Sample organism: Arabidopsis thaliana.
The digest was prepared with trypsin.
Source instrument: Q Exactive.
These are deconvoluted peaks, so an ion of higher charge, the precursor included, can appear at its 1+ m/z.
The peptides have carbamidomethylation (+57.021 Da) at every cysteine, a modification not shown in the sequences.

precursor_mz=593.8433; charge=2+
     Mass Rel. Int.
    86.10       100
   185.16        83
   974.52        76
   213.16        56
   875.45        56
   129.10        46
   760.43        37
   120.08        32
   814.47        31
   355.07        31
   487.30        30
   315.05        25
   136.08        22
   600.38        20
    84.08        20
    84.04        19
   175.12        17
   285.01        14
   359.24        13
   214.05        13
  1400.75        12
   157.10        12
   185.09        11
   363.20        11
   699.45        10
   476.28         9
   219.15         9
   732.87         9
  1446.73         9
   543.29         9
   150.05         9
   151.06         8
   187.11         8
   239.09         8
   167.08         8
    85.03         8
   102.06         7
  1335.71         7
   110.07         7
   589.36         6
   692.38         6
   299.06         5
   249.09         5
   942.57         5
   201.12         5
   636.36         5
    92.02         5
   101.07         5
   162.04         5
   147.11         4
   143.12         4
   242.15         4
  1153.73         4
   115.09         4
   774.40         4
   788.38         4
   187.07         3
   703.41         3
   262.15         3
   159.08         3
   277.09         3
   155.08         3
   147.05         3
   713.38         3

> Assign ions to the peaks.
y1+ +R (175.12) | y2+ +S (262.15) | y3+ +T (363.20) | y4+ +I (476.28) | y5+ +L (589.36) | y6+ +N (703.41) | y7+ +G (760.43) | y8+ +D (875.45) | y9+ +V (974.52) | b2+ +VL (213.16) | a2+ (185.16) | imm L/I (86.10)

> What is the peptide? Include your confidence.
VLVDGNLITSR (very strong)

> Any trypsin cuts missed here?
None.

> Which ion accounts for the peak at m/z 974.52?
m/z 974.52 corresponds to y9+, i.e. the last 9 residues (VDGNLITSR), charge 1+.